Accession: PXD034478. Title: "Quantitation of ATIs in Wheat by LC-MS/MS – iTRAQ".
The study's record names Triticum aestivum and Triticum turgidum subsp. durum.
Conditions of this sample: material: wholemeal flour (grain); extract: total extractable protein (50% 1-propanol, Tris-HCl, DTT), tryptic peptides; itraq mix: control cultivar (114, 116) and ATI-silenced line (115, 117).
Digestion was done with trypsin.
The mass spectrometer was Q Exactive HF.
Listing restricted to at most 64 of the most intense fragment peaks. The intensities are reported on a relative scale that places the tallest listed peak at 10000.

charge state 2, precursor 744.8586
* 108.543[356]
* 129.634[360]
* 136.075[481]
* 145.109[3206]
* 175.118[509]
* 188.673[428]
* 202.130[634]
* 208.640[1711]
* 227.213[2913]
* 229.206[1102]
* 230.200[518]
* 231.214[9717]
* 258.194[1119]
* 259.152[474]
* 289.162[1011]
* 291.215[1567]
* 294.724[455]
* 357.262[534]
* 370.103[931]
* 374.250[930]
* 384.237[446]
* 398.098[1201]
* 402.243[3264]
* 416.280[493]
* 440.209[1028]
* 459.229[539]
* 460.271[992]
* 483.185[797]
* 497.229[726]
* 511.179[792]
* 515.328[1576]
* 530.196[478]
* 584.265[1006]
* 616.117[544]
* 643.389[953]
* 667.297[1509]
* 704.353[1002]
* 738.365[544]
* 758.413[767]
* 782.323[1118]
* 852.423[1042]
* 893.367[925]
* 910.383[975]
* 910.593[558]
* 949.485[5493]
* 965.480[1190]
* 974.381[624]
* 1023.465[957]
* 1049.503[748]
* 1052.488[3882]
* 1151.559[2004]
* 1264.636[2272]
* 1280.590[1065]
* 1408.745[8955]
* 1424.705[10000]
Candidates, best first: {"(+144.10)-GSLLQDM(+15.99)SGC(+45.99)K(+144.10)": "confident, 99%"}
Modifications: an iTRAQ 4-plex tag on the N-terminus, oxidation on M7, methylthio (MMTS) blocking on C10 and an iTRAQ 4-plex tag on K11
Molecular formula: C54[13C]6H105N15[15N]2O20S3
Backbone bonds with an ion: 10 of 10
Neutral mass: 1487.703 Da
Order not shown by the fragments: none
Peak annotations:
* 108.543[356] (?)
* 129.634[360] (?)
* 136.075[481] (?)
* 145.109[3206] (cleaved tag)
* 175.118[509] (?)
* 188.673[428] (?)
* 202.130[634] (b1+)
* 208.640[1711] (?)
* 227.213[2913] (?)
* 229.206[1102] (?)
* 230.200[518] (?)
* 231.214[9717] (?)
* 258.194[1119] (?)
* 259.152[474] (?)
* 289.162[1011] (b2+)
* 291.215[1567] (y1+)
* 294.724[455] (?)
* 357.262[534] (?)
* 370.103[931] (?)
* 374.250[930] (a3+)
* 384.237[446] (b3-H2O+)
* 398.098[1201] (?)
* 402.243[3264] (b3+)
* 416.280[493] (?)
* 440.209[1028] (y2+)
* 459.229[539] (?)
* 460.271[992] (?)
* 483.185[797] (?)
* 497.229[726] (y3+)
* 511.179[792] (?)
* 515.328[1576] (b4+)
* 530.196[478] (?)
* 584.265[1006] (y4+)
* 616.117[544] (?)
* 643.389[953] (b5+)
* 667.297[1509] (y5-CH4SO+)
* 704.353[1002] (?)
* 738.365[544] (?)
* 758.413[767] (b6+)
* 782.323[1118] (y6-CH4SO+)
* 852.423[1042] (?)
* 893.367[925] (?)
* 910.383[975] (y7-CH4SO+)
* 910.593[558] (?)
* 949.485[5493] (?)
* 965.480[1190] (?)
* 974.381[624] (y7+)
* 1023.465[957] (y8-CH4SO+)
* 1049.503[748] (b9+)
* 1052.488[3882] (?)
* 1151.559[2004] (?)
* 1264.636[2272] (?)
* 1280.590[1065] (?)
* 1408.745[8955] (?)
* 1424.705[10000] (?)